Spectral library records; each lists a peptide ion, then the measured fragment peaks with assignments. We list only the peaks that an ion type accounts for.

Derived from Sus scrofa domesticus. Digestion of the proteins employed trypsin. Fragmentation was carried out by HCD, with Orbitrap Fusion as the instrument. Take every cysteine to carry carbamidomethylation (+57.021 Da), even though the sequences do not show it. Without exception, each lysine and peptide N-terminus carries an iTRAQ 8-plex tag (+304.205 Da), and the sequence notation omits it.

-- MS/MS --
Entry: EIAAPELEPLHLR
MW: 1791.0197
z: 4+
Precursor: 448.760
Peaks
110.072   13 [imm(H)]
141.103   4 [internal AP-28]
158.093   3 [y1-17]
169.097   5 [internal AP]
175.119   27 [y1]
185.129   4 [internal IA]
199.108   55 [internal PE-28]
213.135   7 [y3^2]
215.139   22 [internal EL-28]
223.156   7 [internal LH-28]
225.124   5 [internal EL-18]
227.103   68 [internal PE]
243.134   10 [internal EL]
251.150   13 [internal LH]
271.177   4 [y2-17]
288.203   16 [y2]
298.140   4 [internal APE]
318.203   12 [y5^2]
340.187   19 [internal PEL]
348.203   11 [internal PLH]
373.719   6 [y6-18^2]
408.236   14 [y3-17]
425.263   26 [y3]
461.290   4 [internal PLHL]
469.229   10 [internal PELE]
519.340   13 [a2]
529.327   3 [b2-18]
538.348   11 [y4]
547.335   67 [b2]
590.386   4 [a3]
618.373   52 [b3]
635.400   100 [y5]
689.411   4 [b4]
746.431   6 [y6-18]
764.442   22 [y6]
877.526   29 [y7]
988.558   4 [y8-18]
1006.569   19 [y8]
ID confidence: confident, 99%

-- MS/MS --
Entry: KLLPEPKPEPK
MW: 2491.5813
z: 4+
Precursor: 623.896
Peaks
305.207   34 [intact tag]
369.255   100 [b1^2]
425.797   94 [b2^2]
451.314   51 [y1]
482.339   70 [b3^2]
530.356   13 [y2-18]
548.367   78 [y2]
595.389   22 [b5^2]
652.410   47 [y6^2]
737.503   15 [b1]
756.451   25 [y4-18]
765.459   25 [y8^2]
774.463   46 [y4]
850.594   11 [b2]
963.672   19 [b3]
ID confidence: confident, 99%

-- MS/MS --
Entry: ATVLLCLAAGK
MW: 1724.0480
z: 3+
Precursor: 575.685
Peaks
133.043   36 [imm(C(cam))]
376.244   42 [b1]
451.314   96 [y1]
459.282   16 [b2-18]
477.293   26 [b2]
508.335   84 [y2]
548.367   12 [a3]
558.351   18 [b3-18]
579.373   51 [y3]
650.412   35 [y4]
689.445   100 [b4]
802.531   48 [b5]
962.556   20 [b6]
ID confidence: confident, 99%